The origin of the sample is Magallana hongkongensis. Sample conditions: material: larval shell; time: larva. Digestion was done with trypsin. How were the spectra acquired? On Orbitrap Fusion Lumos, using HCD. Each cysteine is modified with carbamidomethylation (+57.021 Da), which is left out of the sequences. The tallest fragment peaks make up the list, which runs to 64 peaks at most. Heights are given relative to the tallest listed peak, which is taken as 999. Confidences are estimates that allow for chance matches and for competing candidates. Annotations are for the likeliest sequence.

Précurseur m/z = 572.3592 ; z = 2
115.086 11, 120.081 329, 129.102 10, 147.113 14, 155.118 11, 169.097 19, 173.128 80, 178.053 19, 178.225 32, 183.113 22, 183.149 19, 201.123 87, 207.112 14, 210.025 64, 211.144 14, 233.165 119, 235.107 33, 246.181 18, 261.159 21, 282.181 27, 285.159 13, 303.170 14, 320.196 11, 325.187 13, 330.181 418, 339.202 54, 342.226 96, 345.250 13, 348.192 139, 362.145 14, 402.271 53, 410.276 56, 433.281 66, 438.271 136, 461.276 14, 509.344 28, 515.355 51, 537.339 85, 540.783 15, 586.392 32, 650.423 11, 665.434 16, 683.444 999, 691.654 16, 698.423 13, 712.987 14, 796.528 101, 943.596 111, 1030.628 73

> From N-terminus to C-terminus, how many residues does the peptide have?
11 residues long.

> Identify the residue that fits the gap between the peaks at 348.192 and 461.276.
gap=113.084; residue=leucine or isoleucine (L/I); residue mass=113.084

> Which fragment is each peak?
* 683.444 = y7
* 330.181 = b3-H2O
* 120.081 = F immonium
* 348.192 = b3
* 438.271 = int(PALGV)
* 233.165 = int(FI-CO)
* 943.596 = y9
* 796.528 = y8
* 342.226 = y7++
* 201.123 = b2
* 537.339 = int(PALGVV)
* 173.128 = a2
* 1030.628 = y10
* 433.281 = a4
* 339.202 = int(PALG)
* 402.271 = y4
* 515.355 = y5
* 235.107 = int(SF)
* 586.392 = y6
* 282.181 = int(IPA)
* 183.113 = b2-H2O
* 261.159 = int(FI)
* 169.097 = int(PA)
* 183.149 = int(IP-CO)
* 246.181 = y2
* 211.144 = int(IP)
* 147.113 = y1
* 461.276 = b4
* 207.112 = int(SF-CO)
* 345.250 = y3
* 320.196 = a3
* 129.102 = y1-H2O

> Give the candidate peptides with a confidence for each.
LSFIPALGVVK, firm, 99%